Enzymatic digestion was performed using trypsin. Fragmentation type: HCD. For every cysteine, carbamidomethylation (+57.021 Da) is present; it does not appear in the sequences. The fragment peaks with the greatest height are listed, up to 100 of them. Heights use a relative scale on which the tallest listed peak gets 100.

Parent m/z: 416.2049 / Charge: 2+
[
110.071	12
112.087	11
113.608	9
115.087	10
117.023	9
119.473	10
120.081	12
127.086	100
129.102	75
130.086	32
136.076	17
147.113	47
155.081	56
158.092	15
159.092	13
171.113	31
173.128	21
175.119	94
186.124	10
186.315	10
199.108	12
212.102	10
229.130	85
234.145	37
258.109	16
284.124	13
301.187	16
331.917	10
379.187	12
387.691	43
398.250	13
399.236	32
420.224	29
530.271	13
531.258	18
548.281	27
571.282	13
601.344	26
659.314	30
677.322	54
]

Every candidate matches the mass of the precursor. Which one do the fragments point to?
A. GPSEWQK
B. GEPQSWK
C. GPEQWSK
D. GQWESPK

Select C (GPEQWSK). Looking at matched b and y ions, we get 4 for A, 5 for B, 8 for C and 2 for D.

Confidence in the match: 0.99
Marked peaks: 127.086 is a2, 129.102 is y1-18, 130.086 is y1-17, 147.113 is y1, 155.081 is b2, 159.092 is imm. W, 234.145 is y2, 258.109 is int(EQ), 284.124 is b3, 387.691 is y6(2+), 420.224 is y3, 530.271 is y4-18, 531.258 is y4-17, 548.281 is y4, 659.314 is y5-18, 677.322 is y5